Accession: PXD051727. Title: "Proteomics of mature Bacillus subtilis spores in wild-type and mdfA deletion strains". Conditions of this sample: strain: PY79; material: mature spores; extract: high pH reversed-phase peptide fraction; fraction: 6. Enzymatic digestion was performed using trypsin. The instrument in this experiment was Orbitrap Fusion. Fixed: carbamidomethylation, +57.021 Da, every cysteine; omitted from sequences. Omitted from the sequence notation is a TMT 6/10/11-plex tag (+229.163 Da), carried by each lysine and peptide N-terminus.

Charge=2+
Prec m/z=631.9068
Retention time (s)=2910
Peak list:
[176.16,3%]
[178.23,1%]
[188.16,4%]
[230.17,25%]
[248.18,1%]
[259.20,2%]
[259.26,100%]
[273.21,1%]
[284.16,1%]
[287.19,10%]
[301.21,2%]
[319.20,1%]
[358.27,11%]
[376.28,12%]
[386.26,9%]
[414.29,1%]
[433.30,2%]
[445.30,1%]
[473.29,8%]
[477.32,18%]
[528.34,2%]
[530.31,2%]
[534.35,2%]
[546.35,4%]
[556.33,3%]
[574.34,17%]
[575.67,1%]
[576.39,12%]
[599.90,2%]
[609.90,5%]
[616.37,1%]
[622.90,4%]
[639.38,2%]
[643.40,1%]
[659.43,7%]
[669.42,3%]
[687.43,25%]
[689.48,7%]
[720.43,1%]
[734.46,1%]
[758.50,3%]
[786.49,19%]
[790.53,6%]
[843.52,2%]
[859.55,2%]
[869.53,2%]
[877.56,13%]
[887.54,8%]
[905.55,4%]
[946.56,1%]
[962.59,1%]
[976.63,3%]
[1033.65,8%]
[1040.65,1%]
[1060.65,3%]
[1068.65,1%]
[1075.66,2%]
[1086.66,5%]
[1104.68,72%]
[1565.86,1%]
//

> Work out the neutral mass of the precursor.
The m/z less the proton mass (1.00728), all multiplied by 2, is 1261.799 Da.

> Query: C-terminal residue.
K = lysine.

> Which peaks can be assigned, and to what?
376.28  y1 +K
477.32  y2 +T
576.39  y3 +V
689.48  y4 +L
790.53  y5 +T
877.56  y6 +S
976.63  y7 +V
287.19  b1 +G
386.26  b2 +V
473.29  b3 +S
574.34  b4 +T
687.43  b5 +L
786.49  b6 +V
887.54  b7 +T
859.55  y6-H2O
556.33  b4-H2O
669.42  b5-H2O
869.53  b7-H2O
259.20  a1
358.27  a2
445.30  a3
546.35  a4
659.43  a5
758.50  a6
622.90  prec-H2O^2
230.17  whole tag

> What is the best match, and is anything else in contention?
GVSTLVTK [near certain, 99%]

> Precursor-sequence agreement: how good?
By calculation the m/z is 631.9078, which means an error of -1.7 ppm.

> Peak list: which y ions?
y1, y2, y3, y4, y5, y6 and y7.

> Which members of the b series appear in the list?
b1, b2, b3, b4, b5, b6 and b7.

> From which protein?
Uncharacterized transporter YwkB (ywkB, P45869), residues 36 to 43.